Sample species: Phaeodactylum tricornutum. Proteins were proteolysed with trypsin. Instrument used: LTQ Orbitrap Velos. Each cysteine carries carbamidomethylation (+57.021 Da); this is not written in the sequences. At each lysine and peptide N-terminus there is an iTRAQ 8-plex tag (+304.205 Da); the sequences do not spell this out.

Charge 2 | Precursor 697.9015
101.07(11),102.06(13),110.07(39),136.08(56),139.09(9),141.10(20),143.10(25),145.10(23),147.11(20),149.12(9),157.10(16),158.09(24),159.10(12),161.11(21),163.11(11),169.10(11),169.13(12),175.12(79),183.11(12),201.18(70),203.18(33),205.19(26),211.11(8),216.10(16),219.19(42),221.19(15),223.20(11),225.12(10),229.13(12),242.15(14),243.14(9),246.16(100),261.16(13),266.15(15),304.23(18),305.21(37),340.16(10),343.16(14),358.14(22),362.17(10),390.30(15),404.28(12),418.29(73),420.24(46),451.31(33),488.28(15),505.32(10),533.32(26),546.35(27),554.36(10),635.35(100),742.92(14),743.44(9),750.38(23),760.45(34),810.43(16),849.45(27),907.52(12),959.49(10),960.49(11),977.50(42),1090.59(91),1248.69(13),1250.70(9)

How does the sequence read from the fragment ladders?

Since the precursor at m/z 697.9015 has charge 2+, its neutral mass is 1393.788 Da.

y ladder as read from the C-terminus, with water plus a proton (19.018) as the base:
y1 175.12: +156.10 = R
y2 246.16: +71.04 = A
y4 488.28: +242.12 = tentatively E + L/I, or N + Q, order unknown
y5 635.35: +147.07 = F
y6 750.38: +115.03 = D
y7 849.45: +99.07 = V
y8 977.50: +128.05 = Q
What remains between the final y ion and the whole peptide (MH+)? 417.30 = L/I with the terminal +304.21

b series, N-terminal residue first, counted from a proton (1.007):
b1 418.29: +417.28 = L/I with the terminal +304.21
b2 546.35: +128.06 = Q
b4 760.45: +214.10 = tentatively D + V, order unknown
b5 907.52: +147.07 = F

What the steps support is LQVDF{242.12}AR; they leave the rest open. Leu and Ile weigh the same, so both are written L.

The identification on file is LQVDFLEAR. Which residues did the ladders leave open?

242.12 = LE (calculated 242.127)
Its calculated mass is 1393.787 Da, and the precursor gives 1393.788.

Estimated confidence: secure
Peaks accounted for: immonium Q = 101.07, immonium E = 102.06, y1-NH3+ = 158.09, y1+ = 175.12, y2-NH3+ = 229.13, y2+ = 246.16, intact tag = 305.21, internal-QVD = 343.16, internal-VDF = 362.17, a1+ = 390.30, b1+ = 418.29, y4+ = 488.28, b2+ = 546.35, y5+ = 635.35, y6+ = 750.38, b4+ = 760.45, y7+ = 849.45, b5+ = 907.52, y8-H2O+ = 959.49, y8-NH3+ = 960.49, y8+ = 977.50